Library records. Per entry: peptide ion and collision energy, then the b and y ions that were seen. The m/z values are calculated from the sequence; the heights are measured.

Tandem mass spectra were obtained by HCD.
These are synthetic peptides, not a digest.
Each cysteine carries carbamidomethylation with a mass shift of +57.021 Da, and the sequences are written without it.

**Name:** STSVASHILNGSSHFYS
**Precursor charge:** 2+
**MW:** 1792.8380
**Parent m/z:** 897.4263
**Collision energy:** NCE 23
[375.187,1] b4
[416.182,2] y3
[446.225,1] b5
[533.257,1] b6
[553.241,5] y4
[631.302,2] y11++
[640.273,4] y5
[670.315,7] b7
[674.818,2] y12++
[689.839,36] b14++
[710.336,5] y13++
[727.305,2] y6
[759.870,4] y14++
[763.373,77] b15++
[783.400,14] b8
[784.326,6] y7
[803.386,7] y15++
[844.905,100] b16++
[853.910,2] y16++
[1010.527,8] b10
[1011.453,15] y9
[1067.548,2] b11
[1124.537,8] y10
[1154.580,5] b12
[1241.612,4] b13
[1261.596,7] y11
[1348.628,9] y12
[1378.671,4] b14
[1419.665,7] y13
[1525.739,1] b15
END

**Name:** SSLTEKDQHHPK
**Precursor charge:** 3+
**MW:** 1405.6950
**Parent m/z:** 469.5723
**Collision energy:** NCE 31
[147.113,12] y1
[175.071,21] b2
[244.166,44] y2
[381.224,8] y3
[445.236,13] y7++
[509.757,15] y8++
[518.283,4] y4
[560.281,100] y9++
[582.276,6] b10++
[616.823,67] y10++
[660.339,23] y11++
[761.368,12] b7
[761.369,12] y6
[889.464,5] y7
[1026.485,3] b9
END

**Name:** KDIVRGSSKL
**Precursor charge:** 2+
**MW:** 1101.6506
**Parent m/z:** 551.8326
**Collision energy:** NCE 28
[132.102,9] y1
[244.129,10] b2
[430.272,11] y8++
[486.285,100] b9++
[647.383,12] y6
[746.452,24] y7
[843.468,60] b8
[859.536,42] y8
[974.563,75] y9
END

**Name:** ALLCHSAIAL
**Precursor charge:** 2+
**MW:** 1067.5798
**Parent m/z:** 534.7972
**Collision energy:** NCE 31
[132.102,61] y1
[185.128,23] b2
[203.139,72] y2
[298.213,2] b3
[316.223,2] y3
[341.671,1] b6++
[377.189,8] b7++
[433.731,4] b8++
[442.737,1] y8++
[458.243,2] b4
[469.250,2] b9++
[595.302,8] b5
[611.351,2] y6
[682.334,31] b6
[753.371,100] b7
[771.382,5] y7
[866.455,67] b8
[884.466,9] y8
[937.492,29] b9
END

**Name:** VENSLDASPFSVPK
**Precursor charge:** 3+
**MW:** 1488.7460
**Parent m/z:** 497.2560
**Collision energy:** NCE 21
[147.113,7] y1
[229.118,89] b2
[244.166,33] y2
[337.697,88] y6++
[343.161,4] b3
[343.234,4] y3
[381.213,17] y7++
[430.193,9] b4
[430.266,9] y4
[543.277,3] b5
[577.334,11] y5
[631.325,59] y12++
[658.304,19] b6
[674.387,100] y6
[695.846,8] y13++
[729.341,11] b7
[761.419,17] y7
[816.373,7] b8
[832.456,9] y8
[947.483,7] y9
END

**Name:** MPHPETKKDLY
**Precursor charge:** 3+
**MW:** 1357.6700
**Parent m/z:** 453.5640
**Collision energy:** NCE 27
[182.081,35] y1
[229.101,4] b2
[295.165,4] y2
[366.159,10] b3
[384.219,23] y6++
[475.250,19] b8++
[497.266,44] y8++
[538.287,9] y4
[565.796,52] y9++
[589.305,5] b10++
[592.255,5] b5
[614.322,100] y10++
[666.382,3] y5
[767.430,6] y6
[896.472,3] y7
[949.492,2] b8
[993.525,58] y8
END

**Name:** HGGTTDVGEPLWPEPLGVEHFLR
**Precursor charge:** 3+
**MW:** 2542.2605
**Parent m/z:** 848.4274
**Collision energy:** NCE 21
[175.119,2] y1
[195.088,4] b2
[363.164,2] b8++
[427.686,4] b9++
[429.235,2] y7++
[476.212,13] b10++
[532.754,12] b11++
[534.303,37] y9++
[569.231,4] b6
[572.330,3] y4
[625.794,36] b12++
[647.351,100] y11++
[668.300,8] b7
[674.320,2] b13++
[701.373,4] y5
[738.841,2] b14++
[740.391,31] y12++
[800.441,2] y6
[845.459,28] y14++
[854.364,47] b9
[857.463,7] y7
[909.981,2] y15++
[938.491,3] y16++
[970.547,2] y8
[988.025,6] y17++
[1064.501,61] b11
[1067.600,28] y9
[1175.097,3] y21++
[1185.082,2] b22++
[1196.642,5] y10
[1203.608,4] y22++
[1250.580,49] b12
[1293.695,77] y11
[1476.675,8] b14
[1479.774,5] y12
END

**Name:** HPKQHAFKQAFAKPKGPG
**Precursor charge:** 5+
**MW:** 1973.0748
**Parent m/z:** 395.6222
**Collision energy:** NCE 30
[173.092,29] y2
[228.134,32] y5++
[230.114,23] y3
[235.119,20] b2
[246.140,5] b4++
[314.669,7] b5++
[327.700,6] y7++
[350.188,11] b6++
[358.208,26] y4
[368.202,5] b9+++
[401.235,18] y8++
[423.722,12] b7++
[436.753,13] y9++
[455.261,100] y5
[487.770,7] b8++
[491.272,11] b4
[495.277,4] y14+++
[500.782,3] y10++
[564.830,5] y11++
[583.356,16] y6
[587.317,8] b10++
[654.393,19] y7
[801.462,7] y8
[846.437,5] b7
END

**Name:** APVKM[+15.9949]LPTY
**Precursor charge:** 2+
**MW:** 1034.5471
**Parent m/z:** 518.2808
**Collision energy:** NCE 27
[169.097,18] b2
[182.081,39] y1
[268.166,8] b3
[283.129,12] y2
[328.694,3] b6++
[377.220,20] b7++
[380.182,48] y3
[396.261,4] b4
[427.744,38] b8++
[434.236,2] y7++
[482.762,100] y8++
[493.266,4] y4
[543.296,5] b5
[656.380,64] b6
[753.433,6] b7
[768.396,22] y6
[854.480,29] b8
[867.464,24] y7
[964.517,6] y8
END

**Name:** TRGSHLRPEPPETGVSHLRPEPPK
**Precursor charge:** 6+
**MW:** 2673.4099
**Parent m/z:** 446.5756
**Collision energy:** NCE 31
[147.113,8] y1
[171.113,2] y3++
[244.166,12] y2
[270.138,5] b5++
[302.507,3] b8+++
[315.178,1] b3
[325.191,5] y8+++
[326.680,1] b6++
[341.218,25] y3
[345.521,38] b9+++
[354.201,7] y9+++
[377.872,57] b10+++
[387.224,2] y10+++
[402.210,4] b4
[404.730,7] b7++
[410.223,4] b11+++
[418.753,9] y7++
[439.914,8] y12+++
[453.237,8] b12+++
[486.920,2] b13+++
[487.283,19] y8++
[515.279,11] y14+++
[517.778,100] b9++
[530.799,26] y9++
[539.268,4] b5
[547.630,3] y15+++
[566.305,39] b10++
[567.314,10] y5
[608.844,13] y11++
[652.353,2] b6
[659.367,13] y12++
[679.352,16] b12++
[723.415,3] y6
[723.889,4] y13++
[758.387,9] b14++
[836.499,4] y7
END